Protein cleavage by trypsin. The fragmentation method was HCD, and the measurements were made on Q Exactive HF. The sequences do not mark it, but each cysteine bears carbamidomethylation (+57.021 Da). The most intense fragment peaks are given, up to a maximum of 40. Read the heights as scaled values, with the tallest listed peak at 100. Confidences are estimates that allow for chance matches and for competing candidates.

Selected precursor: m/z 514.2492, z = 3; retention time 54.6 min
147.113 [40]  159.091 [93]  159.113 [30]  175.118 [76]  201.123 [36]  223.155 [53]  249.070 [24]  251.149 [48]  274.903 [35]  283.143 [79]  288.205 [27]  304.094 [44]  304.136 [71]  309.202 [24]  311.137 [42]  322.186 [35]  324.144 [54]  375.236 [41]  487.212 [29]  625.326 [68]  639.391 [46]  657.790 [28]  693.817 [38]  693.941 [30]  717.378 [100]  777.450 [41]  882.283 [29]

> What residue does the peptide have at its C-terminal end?
The residue is arginine (R).

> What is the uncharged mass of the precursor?
1539.726 Da, from (m/z − 1.00728) × 3.

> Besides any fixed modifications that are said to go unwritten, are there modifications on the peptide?
No reportable modification.

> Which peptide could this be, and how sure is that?
1) WHYFQGPSYSLR | 99%

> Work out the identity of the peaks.
159.091 imm(W), 175.118 y1, 625.326 y5, 324.144 b2, 375.236 y3, 487.212 b3, 288.205 y2

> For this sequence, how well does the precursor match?
The error is -0.1 ppm, given a calculated m/z of 514.2492.

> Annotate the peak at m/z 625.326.
The annotation at m/z 625.326 is y5, which stands for the last 5 residues (SYSLR), charge 1+.

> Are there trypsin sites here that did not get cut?
There are none.

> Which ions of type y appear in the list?
y1, y2, y3 and y5.